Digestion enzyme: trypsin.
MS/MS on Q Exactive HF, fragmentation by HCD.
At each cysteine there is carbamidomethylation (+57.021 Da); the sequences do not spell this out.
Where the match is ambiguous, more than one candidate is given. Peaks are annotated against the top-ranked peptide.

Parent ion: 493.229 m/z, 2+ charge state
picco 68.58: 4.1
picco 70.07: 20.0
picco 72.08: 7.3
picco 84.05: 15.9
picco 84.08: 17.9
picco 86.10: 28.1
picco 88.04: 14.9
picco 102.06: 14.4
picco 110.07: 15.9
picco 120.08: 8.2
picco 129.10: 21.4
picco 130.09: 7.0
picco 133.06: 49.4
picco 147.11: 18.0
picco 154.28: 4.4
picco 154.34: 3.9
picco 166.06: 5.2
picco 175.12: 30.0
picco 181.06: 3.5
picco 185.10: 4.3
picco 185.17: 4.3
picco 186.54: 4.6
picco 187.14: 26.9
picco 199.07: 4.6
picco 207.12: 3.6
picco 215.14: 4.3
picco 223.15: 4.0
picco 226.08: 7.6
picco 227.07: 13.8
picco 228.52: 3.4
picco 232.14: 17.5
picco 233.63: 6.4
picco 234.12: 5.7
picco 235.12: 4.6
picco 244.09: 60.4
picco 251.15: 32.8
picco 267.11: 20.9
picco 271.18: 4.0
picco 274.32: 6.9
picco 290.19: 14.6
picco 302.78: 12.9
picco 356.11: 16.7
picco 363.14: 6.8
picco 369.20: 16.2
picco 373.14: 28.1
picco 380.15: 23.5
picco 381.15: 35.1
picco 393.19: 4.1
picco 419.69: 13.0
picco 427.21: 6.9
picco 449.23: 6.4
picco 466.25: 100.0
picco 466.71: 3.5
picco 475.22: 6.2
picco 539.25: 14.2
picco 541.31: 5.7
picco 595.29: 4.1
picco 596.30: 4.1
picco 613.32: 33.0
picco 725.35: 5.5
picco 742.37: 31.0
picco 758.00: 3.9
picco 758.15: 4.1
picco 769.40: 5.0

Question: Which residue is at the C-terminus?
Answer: Arginine, i.e. R.

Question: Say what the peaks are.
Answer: 70.07 is imm P, 84.05 is imm E-H2O, 88.04 is a1, 102.06 is imm E, 110.07 is imm H, 120.08 is imm F, 175.12 is y1, 207.12 is int(PH-CO), 226.08 is b2-H2O, 227.07 is b2-NH3, 232.14 is y2, 233.63 is y4^2, 235.12 is int(PH), 244.09 is b2, 356.11 is b3-NH3, 369.20 is y3, 373.14 is b3, 449.23 is y4-NH3, 466.25 is y4, 596.30 is y5-NH3, 613.32 is y5, 742.37 is y6

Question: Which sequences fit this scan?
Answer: DQEFPHGR [99%]

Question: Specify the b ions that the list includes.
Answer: b2 and b3.